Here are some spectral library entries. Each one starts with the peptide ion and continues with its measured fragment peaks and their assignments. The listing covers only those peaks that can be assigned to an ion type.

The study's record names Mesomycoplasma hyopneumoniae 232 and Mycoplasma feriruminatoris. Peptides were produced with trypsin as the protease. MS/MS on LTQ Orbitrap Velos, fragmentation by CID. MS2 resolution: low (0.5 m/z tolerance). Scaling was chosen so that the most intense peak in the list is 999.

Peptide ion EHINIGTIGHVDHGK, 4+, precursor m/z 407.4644
204.16	25	y2
249.15	88	b2-H2O
340.98	171	y10 3+ or y3
366.34	86	y7-H2O 2+
375.35	156	y7 2+
380.34	36	b3
431.95	105	y8 2+
456.24	31	y4
476.28	223	b4-H2O
477.29	80	b4-H2O M+1
482.48	336	y9 2+
494.27	162	b4
495.31	38	b4 M+1
501.93	999	y10-H2O 2+
511.06	411	y10 2+
Confidence: 0.99

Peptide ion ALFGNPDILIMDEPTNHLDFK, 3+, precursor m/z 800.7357
294.24	21	y2
503.37	22	b5
550.83	26	y9 2+
633.71	33	y16 3+
671.49	33	y17 3+
674.13	35	y11 2+
730.59	25	y12 2+
739.60	343	y19 3+
843.53	26	y14 2+
949.73	999	y16 2+
971.59	46	y8
972.57	25	y8 M+1
1006.78	200	y17 2+
1035.22	542	y18 2+
1053.99	24	b19 2+
1054.67	38	b10
1100.55	29	y9
1101.60	14	y9 M+1
1108.81	919	y19 2+
Confidence: 0.99

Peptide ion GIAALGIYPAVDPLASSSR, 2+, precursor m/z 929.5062
313.10	23	b4
398.26	29	a5
426.29	41	b5
436.27	19	y4
455.34	27	a6
465.27	21	b6-H2O
483.32	62	b6
484.27	14	b6 M+1
550.33	20	y11 2+
568.43	58	a7
578.34	89	b7-H2O
579.43	34	b7-H2O M+1
596.33	87	b7
597.41	22	b7 M+1
631.98	27	y12 2+
688.45	20	y13 2+
717.35	166	y7
718.45	58	y7 M+1
731.46	82	a8
741.43	104	b8-H2O
759.43	187	b8
760.53	60	b8 M+1
773.52	28	y15 2+
832.42	149	y8
833.41	43	y8 M+1
1026.50	62	b11
1027.55	34	b11 M+1
1099.56	999	y11
1100.54	552	y11 M+1
1141.66	17	b12
1142.64	16	b12 M+1
1262.61	442	y12
1263.63	267	y12 M+1
1375.71	42	y13
1376.84	34	y13 M+1
1432.80	118	y14
1433.76	100	y14 M+1
Confidence: 0.99